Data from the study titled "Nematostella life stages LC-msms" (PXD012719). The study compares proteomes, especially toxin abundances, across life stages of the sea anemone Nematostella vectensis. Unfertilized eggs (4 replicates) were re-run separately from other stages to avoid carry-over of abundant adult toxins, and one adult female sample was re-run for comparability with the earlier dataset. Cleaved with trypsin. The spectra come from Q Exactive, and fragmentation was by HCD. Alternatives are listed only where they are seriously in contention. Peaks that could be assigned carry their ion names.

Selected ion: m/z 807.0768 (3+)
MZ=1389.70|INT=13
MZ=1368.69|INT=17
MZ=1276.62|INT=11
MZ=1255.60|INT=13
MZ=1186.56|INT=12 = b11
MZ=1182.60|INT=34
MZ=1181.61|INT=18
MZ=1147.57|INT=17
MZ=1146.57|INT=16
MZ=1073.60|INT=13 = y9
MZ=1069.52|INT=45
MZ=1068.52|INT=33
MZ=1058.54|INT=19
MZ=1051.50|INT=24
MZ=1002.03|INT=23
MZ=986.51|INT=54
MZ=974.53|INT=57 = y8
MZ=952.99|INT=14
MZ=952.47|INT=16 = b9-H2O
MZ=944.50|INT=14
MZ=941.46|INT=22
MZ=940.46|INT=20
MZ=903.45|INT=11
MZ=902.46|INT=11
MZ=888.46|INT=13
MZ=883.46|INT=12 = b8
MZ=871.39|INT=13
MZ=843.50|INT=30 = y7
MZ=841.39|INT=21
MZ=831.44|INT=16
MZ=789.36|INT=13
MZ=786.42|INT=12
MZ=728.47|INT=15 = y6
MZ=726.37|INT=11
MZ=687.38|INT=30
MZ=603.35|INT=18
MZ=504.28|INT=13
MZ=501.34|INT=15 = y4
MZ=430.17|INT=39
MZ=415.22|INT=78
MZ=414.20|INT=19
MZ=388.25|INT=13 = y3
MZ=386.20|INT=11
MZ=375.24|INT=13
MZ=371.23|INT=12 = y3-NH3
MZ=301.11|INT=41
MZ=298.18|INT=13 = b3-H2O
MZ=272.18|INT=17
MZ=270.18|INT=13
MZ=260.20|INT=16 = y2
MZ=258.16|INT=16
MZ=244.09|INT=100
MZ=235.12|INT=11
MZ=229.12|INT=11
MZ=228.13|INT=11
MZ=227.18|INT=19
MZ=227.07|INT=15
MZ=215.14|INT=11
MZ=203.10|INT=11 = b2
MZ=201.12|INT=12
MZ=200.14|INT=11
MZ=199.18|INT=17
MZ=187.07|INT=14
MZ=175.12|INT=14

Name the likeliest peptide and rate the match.
TTIPHVYASTDC(+57.02)VMDNLLQLK
Estimated confidence: 90%
Competing matches: none found

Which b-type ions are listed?
b2, b8 and b11.